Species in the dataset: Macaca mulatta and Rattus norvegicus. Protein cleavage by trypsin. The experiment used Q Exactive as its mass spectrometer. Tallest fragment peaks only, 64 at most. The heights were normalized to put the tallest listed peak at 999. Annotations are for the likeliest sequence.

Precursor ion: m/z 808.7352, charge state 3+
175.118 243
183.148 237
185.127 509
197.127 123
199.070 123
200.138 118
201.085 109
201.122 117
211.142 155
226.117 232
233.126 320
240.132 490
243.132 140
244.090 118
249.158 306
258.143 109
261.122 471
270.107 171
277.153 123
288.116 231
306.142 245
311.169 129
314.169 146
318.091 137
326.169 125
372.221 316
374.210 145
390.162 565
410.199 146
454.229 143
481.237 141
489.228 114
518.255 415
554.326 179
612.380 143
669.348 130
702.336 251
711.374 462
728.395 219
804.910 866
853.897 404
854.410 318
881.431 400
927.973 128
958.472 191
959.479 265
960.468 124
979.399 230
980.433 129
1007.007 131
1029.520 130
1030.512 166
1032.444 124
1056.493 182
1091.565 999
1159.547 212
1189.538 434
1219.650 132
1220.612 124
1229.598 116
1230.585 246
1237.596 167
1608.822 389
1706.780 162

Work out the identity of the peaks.
372.221  y3
979.399  y8
1189.538  y10
1706.780  y14
853.897  y14++
185.127  b2
314.169  b3
258.143  y2-NH3
554.326  y5-H3PO4
669.348  y6-H3PO4
881.431  y8-H3PO4
1091.565  y10-H3PO4
1219.650  y11-H3PO4
1608.822  y14-H3PO4
804.910  y14-H3PO4++
927.973  y16-H3PO4++
1007.007  y18-H3PO4++
454.229  b5-H2O
960.468  b9-H2O
270.107  internal-ESA-H2O
288.116  internal-ESA
306.142  internal-SAF
326.169  internal-LPD
390.162  internal-PYE
489.228  internal-VPYE
518.255  internal-PYEK
728.395  internal-PYEKPL

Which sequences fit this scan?
ALESAFVPYEKPLPDDIS(ph)PQK (90%)